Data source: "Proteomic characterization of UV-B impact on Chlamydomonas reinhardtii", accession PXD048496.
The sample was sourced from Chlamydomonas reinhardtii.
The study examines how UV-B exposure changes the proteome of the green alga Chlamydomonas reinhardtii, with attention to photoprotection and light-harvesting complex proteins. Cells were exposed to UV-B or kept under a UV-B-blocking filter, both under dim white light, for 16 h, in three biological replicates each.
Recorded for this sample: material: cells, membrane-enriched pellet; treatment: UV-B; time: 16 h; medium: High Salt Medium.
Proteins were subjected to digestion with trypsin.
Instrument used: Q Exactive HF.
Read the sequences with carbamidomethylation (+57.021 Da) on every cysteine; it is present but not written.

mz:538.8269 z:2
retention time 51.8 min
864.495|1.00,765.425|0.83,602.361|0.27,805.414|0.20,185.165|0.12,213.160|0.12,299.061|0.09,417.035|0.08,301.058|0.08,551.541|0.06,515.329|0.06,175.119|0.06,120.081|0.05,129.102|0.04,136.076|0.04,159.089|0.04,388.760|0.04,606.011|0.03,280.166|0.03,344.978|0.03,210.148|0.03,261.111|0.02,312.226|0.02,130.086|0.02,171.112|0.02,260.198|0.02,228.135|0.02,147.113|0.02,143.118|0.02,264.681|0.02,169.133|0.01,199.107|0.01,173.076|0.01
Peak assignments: 175.119 (y1+ +R); 515.329 (y4+ +LLN); 602.361 (y5+ +S); 765.425 (y6+ +Y); 864.495 (y7+ +V); 213.160 (b2+ +VL); 312.226 (b3+ +V); 185.165 (a2+); 228.135 (internal LN); 136.076 (imm. Y)
Best hit: VLVYSLLNR (confidence 99%)
Modifications: none
Chemical formula: C50H85N13O13
Error: +0.2 ppm
Cleavages seen: 5 of 8
Protein match: Beta-adaptin appendage C-terminal subdomain domain-containing protein (CHLRE_05g234665v5, A0A2K3DSP0)
Species: Chlamydomonas reinhardtii
Measured neutral mass: 1075.639 Da
Residues the ladder does not order: V1-L2, L6-N8